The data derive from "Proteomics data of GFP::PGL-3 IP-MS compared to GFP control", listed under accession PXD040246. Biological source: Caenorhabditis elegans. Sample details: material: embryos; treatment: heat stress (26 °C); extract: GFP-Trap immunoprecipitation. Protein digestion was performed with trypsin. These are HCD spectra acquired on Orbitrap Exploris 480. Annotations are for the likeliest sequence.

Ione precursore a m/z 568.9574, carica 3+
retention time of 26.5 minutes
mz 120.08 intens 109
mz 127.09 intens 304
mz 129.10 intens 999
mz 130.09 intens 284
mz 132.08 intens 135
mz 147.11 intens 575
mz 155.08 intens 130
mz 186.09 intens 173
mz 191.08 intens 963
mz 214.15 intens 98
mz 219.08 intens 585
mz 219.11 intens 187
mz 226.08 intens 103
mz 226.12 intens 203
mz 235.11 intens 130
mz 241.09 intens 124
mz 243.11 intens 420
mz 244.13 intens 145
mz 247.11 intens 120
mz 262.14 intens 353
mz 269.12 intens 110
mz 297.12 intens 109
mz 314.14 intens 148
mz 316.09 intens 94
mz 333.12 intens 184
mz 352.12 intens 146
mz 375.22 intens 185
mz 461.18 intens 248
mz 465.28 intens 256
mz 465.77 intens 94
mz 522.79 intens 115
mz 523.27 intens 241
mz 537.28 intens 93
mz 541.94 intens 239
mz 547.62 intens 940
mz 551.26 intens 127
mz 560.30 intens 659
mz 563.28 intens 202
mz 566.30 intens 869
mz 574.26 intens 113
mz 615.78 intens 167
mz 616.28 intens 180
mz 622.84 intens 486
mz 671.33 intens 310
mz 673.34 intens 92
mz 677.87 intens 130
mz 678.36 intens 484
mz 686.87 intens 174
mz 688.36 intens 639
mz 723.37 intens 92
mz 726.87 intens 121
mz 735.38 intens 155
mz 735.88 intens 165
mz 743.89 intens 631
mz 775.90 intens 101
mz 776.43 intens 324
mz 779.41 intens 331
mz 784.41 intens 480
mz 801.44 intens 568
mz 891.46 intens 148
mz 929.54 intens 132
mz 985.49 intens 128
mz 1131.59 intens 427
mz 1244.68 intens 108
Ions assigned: y1-H2O at 129.10, y1-NH3 at 130.09, y1 at 147.11, b2-CH4SO at 155.08, internal AN at 186.09, a2 at 191.08, b2 at 219.08, internal NQ at 243.11, y2-H2O at 244.13, y2 at 262.14, b3-CH4SO at 269.12, internal ANQ at 314.14, b3-NH3 at 316.09, b3 at 333.12, y3 at 375.22, b4 at 461.18, y8++ at 465.28, y9++ at 522.79, prec-CH4SO+++ at 547.62, y5 at 560.30, prec-NH3+++ at 563.28, y10++ at 566.30, b5 at 574.26, y11++ at 622.84, y6-NH3 at 671.33, y12-H2O++ at 677.87, y12-NH3++ at 678.36, y12++ at 686.87, y6 at 688.36, y13-NH3++ at 735.38, y13-NH3++ iso1 at 735.88, y13++ at 743.89, y14++ at 779.41, y7-NH3 at 784.41, y7 at 801.44, y8 at 929.54, y10 at 1131.59, y11 at 1244.68
Best hit: M(ox)ANQISDKLQGQLDK
Confidence in the match: very strong, 99%
Close rivals: none in contention
Elemental formula: C70H121N21O26S
Monoisotopic mass: 1703.8512 Da
Precursor mass error: -0.5 ppm
Source protein: Lysosome-Related Organelle protein (lro-1, Q23179)
Precursor neutral mass: 1703.850 Da
Residues the ladder does not order: G11-Q12